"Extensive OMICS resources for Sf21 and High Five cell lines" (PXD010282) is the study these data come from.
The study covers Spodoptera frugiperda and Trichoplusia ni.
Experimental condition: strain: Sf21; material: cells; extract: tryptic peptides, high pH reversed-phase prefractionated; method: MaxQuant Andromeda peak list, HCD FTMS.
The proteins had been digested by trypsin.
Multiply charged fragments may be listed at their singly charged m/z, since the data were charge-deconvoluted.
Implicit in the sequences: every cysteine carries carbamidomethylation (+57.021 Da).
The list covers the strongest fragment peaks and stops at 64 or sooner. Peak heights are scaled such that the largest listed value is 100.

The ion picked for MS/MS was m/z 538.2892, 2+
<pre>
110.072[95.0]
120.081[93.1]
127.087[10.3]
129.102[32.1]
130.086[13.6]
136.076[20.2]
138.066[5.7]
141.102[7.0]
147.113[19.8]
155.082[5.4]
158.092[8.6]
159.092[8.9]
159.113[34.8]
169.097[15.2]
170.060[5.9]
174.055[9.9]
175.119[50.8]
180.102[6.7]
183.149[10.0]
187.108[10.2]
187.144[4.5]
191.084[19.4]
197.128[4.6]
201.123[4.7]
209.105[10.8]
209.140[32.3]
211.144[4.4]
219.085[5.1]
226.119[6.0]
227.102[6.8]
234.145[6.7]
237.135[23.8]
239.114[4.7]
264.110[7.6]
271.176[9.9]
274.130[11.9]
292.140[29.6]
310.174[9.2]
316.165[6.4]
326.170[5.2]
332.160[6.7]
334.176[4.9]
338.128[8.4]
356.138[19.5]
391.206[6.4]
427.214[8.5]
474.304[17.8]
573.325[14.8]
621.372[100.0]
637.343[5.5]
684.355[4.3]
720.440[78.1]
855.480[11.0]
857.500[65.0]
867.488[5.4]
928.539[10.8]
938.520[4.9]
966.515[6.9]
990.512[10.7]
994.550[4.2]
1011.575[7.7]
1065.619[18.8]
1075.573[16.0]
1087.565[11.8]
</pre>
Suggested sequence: M[Oxidation]AHVFSVLR
Reliability: 0.99
Elemental formula: C48H78N14O12S; Precursor error: -0.5 ppm; Cleavages seen: 6 of 8; Precursor neutral mass: 1074.564 Da; Residues the ladder does not order: S6-L8
Ion assignments: y1 at 175.119; y4 at 474.304; y5 at 621.372; y6 at 720.440; y7 at 857.500; y8 at 928.539; b3 at 356.138; y1-NH3 at 158.092; y2-NH3 at 271.176; b2-CH4SO at 155.082; b3-CH4SO at 292.140; b3-H2O at 338.128; b4-CH4SO at 391.206; a2 at 191.084; precursor at 1075.573; internal SV-CO at 159.113; internal SV-H2O at 169.097; internal SV at 187.108; internal AH at 209.105; internal HV-CO at 209.140; internal HV at 237.135; internal VFS-H2O at 316.165; internal VFS at 334.176; immonium H at 110.072; immonium F at 120.081